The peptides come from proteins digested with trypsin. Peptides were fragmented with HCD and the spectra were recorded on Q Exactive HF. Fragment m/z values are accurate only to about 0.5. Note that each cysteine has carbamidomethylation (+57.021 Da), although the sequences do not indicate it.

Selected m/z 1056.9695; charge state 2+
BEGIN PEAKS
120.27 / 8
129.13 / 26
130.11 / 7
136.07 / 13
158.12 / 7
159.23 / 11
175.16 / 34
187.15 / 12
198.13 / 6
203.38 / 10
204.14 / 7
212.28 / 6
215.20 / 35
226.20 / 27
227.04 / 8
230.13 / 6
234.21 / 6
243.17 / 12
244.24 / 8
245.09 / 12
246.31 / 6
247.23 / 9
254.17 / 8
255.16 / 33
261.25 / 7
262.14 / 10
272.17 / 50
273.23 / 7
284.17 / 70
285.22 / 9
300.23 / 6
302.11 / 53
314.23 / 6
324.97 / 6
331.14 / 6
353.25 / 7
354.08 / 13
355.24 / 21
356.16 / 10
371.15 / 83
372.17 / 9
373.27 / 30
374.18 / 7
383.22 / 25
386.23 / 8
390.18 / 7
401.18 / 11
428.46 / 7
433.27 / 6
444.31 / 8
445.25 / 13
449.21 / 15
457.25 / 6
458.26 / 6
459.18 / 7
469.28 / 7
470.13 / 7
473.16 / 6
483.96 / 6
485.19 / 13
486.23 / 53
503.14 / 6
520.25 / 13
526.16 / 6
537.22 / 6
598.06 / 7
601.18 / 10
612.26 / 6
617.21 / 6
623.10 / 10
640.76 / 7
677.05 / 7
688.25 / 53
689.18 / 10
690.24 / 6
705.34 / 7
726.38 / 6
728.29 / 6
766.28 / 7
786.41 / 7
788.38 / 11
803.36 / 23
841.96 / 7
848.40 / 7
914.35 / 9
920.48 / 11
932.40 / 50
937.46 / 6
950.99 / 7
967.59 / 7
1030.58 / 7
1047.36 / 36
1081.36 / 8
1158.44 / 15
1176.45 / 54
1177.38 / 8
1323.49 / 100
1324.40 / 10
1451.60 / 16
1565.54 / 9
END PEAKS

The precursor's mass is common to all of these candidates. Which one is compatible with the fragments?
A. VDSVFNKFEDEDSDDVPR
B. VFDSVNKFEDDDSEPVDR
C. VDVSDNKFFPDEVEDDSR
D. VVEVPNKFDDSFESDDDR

A, sequence VDSVFNKFEDEDSDDVPR.

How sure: 99%
Ions assigned:
y_1-17: 158.12
y_1: 175.16
a_2: 187.15
b_2: 215.20
y_2-18: 254.17
y_2-17: 255.16
y_2: 272.17
b_3-18: 284.17
b_3: 302.11
y_3-18: 353.25
y_3: 371.15
y_3 13C: 372.17
a_4: 373.27
b_4-18: 383.22
b_4: 401.18
y_4-17: 469.28
y_4: 486.23
a_5: 520.25
y_5: 601.18
y_6: 688.25
y_6 13C: 689.18
y_12^2+: 726.38
y_7: 803.36
y_8-18: 914.35
b_8-17: 920.48
y_8: 932.40
b_8: 937.46
y_9: 1047.36
y_10-18: 1158.44
y_10: 1176.45
y_10 13C: 1177.38
y_11: 1323.49
y_11 13C: 1324.40
y_12: 1451.60
y_13: 1565.54